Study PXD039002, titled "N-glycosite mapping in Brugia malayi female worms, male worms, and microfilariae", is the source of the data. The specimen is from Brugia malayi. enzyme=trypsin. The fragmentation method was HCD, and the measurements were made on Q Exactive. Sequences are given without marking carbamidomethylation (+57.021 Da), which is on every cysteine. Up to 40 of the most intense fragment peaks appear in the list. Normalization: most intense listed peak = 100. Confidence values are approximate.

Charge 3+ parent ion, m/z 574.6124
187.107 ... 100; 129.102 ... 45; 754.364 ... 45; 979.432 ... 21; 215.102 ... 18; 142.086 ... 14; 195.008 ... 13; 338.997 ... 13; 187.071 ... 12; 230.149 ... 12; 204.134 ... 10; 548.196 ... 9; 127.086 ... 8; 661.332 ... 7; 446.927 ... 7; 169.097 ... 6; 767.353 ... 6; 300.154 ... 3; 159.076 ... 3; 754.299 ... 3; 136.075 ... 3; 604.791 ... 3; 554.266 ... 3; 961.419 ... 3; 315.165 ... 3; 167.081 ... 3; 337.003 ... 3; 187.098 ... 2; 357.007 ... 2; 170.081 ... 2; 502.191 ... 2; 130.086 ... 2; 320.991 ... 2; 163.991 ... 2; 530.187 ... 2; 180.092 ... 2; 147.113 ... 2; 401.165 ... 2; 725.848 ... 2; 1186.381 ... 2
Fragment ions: 147.113 [y_1 +K], 204.134 [y_2 +G], 767.353 [y_7], 979.432 [y_9 +PN[+0.9840]], 554.266 [y_10++ +K], 604.791 [y_11++ +T], 661.332 [y_12++ +L], 725.848 [y_13++ +E], 754.364 [y_14++ +G], 215.102 [b_2 +DV], 401.165 [b_4 +GE], 129.102 [y_1-H2O], 130.086 [y_1-NH3], 315.165 [y_3-H2O], 961.419 [y_9-H2O], 187.107 [a_2], 159.076 [internal GE-CO], 187.071 [internal GE], 230.149 [internal TK], 300.154 [internal GEL], 548.196 [internal PN[+0.9840]GYD], 136.075 [immonium Y]
Sequence: DVGELTKPN[+0.9840]GYDVEGK
Confidence in the match: 0.98
Mods: deamidation on N9 | Formula: C74H116N18O29 | Calculated monoisotopic mass: 1720.8156 Da | Precursor mass error: -0.1 ppm | Backbone bonds with an ion: 9 of 15 | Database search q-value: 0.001 | Measured neutral mass: 1720.815 Da